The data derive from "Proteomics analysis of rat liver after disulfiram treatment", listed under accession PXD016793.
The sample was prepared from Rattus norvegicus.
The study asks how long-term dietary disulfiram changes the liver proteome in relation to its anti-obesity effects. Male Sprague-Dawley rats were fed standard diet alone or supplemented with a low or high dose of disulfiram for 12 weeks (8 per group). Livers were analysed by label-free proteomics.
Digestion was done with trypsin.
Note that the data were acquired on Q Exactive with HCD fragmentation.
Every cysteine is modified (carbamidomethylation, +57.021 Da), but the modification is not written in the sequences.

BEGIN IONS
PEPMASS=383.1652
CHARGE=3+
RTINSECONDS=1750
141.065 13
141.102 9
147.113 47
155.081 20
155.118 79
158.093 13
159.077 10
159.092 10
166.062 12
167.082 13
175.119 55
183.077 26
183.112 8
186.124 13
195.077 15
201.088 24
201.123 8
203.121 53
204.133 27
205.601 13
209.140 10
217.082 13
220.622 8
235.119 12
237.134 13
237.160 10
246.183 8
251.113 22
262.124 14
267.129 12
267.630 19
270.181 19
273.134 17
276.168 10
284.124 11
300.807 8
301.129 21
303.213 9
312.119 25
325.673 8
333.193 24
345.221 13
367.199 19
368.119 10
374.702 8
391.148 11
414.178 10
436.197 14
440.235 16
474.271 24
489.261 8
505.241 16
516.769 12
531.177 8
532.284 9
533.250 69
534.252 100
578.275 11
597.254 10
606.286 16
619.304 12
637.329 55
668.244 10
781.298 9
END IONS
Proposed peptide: [Acetyl]-AHYHDDYGK (90%)
Monoisotopic mass: 1146.4730 Da; Mass error: +0.6 ppm; Matched intensity: 14%; Cleavages seen: 6 of 8; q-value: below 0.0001; Protein match: Uricase (Uox, P09118); Protein positions: 2-10; Protein's organism: Rattus norvegicus; Precursor neutral mass: 1146.474 Da; Order not shown by the fragments: A1-H2
Peak labels: y1 at 147.113 | y2-H2O at 186.124 | y2 at 204.133 | b2 at 251.113 | y3 at 367.199 | b6²⁺ at 391.148 | b3 at 414.178 | y5 at 597.254 | b6 at 781.298